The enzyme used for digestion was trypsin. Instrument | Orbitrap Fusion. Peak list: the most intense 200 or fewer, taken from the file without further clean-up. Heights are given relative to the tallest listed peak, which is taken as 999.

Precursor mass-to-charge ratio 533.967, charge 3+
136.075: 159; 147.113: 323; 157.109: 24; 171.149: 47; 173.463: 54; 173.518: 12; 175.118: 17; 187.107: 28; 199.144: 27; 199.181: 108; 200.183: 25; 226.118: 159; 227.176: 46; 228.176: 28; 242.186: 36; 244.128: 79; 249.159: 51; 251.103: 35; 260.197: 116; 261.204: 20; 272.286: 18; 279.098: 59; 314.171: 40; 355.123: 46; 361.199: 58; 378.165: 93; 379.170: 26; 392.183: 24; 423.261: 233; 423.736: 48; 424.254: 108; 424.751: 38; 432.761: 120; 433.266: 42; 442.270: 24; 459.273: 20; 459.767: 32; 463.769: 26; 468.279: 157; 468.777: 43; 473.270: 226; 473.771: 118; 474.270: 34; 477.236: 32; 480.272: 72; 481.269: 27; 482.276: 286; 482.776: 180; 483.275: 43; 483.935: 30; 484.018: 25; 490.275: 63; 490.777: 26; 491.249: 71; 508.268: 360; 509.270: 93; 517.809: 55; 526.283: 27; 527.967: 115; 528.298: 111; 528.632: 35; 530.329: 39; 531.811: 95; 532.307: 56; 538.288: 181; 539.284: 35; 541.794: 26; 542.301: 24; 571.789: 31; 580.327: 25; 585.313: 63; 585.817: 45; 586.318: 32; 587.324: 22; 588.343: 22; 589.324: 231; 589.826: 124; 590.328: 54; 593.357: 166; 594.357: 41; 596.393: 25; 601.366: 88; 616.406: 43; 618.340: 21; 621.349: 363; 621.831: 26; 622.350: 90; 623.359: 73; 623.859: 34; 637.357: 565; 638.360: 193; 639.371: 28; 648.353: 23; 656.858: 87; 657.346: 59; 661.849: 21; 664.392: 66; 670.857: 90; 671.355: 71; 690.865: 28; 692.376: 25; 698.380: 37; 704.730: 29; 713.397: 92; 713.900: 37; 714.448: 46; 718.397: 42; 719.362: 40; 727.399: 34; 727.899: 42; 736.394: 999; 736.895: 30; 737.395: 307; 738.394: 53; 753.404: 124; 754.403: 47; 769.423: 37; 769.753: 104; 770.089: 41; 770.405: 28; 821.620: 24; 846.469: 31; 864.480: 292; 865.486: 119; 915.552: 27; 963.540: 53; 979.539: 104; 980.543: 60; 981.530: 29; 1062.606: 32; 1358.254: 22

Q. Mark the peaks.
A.
147.113	y1 +K
260.197	y2 +L
423.261	y3 +Y
538.288	y4 +D
637.357	y5 +V
432.761	y7 2+ +KV
979.539	y8 +D
490.275	y8 2+
361.199	b3 +RFG
508.268	b4 +F
621.349	b5 +L
864.480	b7 +DK
963.540	b8 +V
482.276	b8 2+
1062.606	b9 +V
531.811	b9 2+
589.324	b10 2+ +D
670.857	b11 2+ +Y
727.399	b12 2+ +L
242.186	y2-H2O
424.254	y7-NH3 2+
481.269	y8-H2O 2+
713.397	y12-H2O 2+
491.249	b4-NH3
719.362	b6-NH3
846.469	b7-H2O
423.736	b7-H2O 2+
473.270	b8-H2O 2+
580.327	b10-H2O 2+
661.849	b11-H2O 2+
718.397	b12-H2O 2+
480.272	a4
593.357	a5
527.967	prec-H2O 3+
171.149	internal VV-CO
199.144	internal VV
244.128	internal DK
251.103	internal DY-CO
279.098	internal DY
314.171	internal VVD
378.165	internal VDY
392.183	internal DYL
442.270	internal DKVV
477.236	internal VVDY
136.075	Y immonium
379.170	internal VDY isotope
433.266	y7 2+ isotope
473.771	b8-H2O 2+ isotope
474.270	b8-H2O 2+ 2nd isotope
482.776	b8 2+ isotope
483.275	b8 2+ 2nd isotope
490.777	y8 2+ isotope
509.270	b4 isotope
528.298	prec-H2O 3+ isotope
528.632	prec-H2O 3+ 2nd isotope
589.826	b10 2+ isotope
590.328	b10 2+ 2nd isotope
594.357	a5 isotope
622.350	b5 isotope
623.359	b5 2nd isotope
638.360	y5 isotope
671.355	b11 2+ isotope
713.900	y12-H2O 2+ isotope
727.899	b12 2+ isotope
865.486	b7 isotope
980.543	y8 isotope

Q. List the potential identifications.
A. RFGFLDKVVDYLK (99%)

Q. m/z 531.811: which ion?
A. Assignment for m/z 531.811: b9 2+, i.e. the first 9 residues (RFGFLDKVV), charge 2+.

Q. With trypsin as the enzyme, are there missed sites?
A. 2 missed, following R1 and K7.

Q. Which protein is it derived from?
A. Alcohol dehydrogenase class IV (ABID13_000477, A0A3E2VK13, Enterocloster citroniae), residues 38 to 50; it is shared, with other genes numbering 2.